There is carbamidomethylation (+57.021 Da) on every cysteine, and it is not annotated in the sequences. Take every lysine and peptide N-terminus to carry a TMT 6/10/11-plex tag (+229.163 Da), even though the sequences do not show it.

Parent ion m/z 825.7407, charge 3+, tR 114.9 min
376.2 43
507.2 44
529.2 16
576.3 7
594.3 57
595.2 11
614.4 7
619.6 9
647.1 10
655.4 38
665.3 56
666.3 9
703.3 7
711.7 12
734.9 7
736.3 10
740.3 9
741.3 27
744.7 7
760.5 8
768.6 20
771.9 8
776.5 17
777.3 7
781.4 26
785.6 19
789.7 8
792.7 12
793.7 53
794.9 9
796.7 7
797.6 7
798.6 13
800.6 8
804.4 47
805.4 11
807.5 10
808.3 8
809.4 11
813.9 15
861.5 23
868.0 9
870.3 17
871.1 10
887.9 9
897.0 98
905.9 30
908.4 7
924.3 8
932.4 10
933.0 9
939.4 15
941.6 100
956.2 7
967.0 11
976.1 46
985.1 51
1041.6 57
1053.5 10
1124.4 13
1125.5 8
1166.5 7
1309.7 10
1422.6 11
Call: SPDPDPTGQNALDDSAASMK - 99%
Formula: C97[13C]8H169N25[15N]2O39S
Calculated monoisotopic mass: 2474.2001 Da
Precursor mass error: +0.1 ppm
Explained intensity: 67%
Bonds covered: 12 of 19
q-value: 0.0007
Protein's organism: Mus musculus
Residues whose order the peaks leave open: S1-D3, P4-D5, P6-T7, N10-A11, D13-S15
Peak identities: 941.6 (b17(2+)) | 897.0 (b16-H2O(2+)) | 594.3 (y3) | 1041.6 (b19-H2O(2+)) | 665.3 (y4) | 985.1 (b18(2+)) | 976.1 (b18-H2O(2+)) | 507.2 (y2) | 376.2 (y1) | 655.4 (b11(2+)) | 905.9 (b16(2+)) | 741.3 (b5) | 861.5 (b15-H2O(2+)) | 870.3 (b15(2+)) | 529.2 (b3) | 939.4 (b7) | 1124.4 (b9) | 711.7 (b12(2+)) | 1422.6 (b12) | 595.2 (y3 M+1) | 932.4 (b17-H2O(2+)) | 1053.5 (y8) | 736.3 (y5) | 1309.7 (b11) | 740.3 (y12(2+)) | 666.3 (y4 M+1) | 868.0 (y15(2+)) | 619.6 (y10(2+) or b10(2+)) | 1125.5 (b9 M+1) | 1166.5 (y9) | 576.3 (y3-H2O)

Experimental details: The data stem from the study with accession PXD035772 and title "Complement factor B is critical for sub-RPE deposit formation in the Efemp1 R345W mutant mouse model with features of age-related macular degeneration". Sample: Mus musculus. Enzyme used for proteolysis: trypsin. Tandem mass spectra were obtained on Orbitrap Fusion Lumos by means of CID fragmentation. Low-resolution MS/MS; allow 0.5 m/z on fragment masses.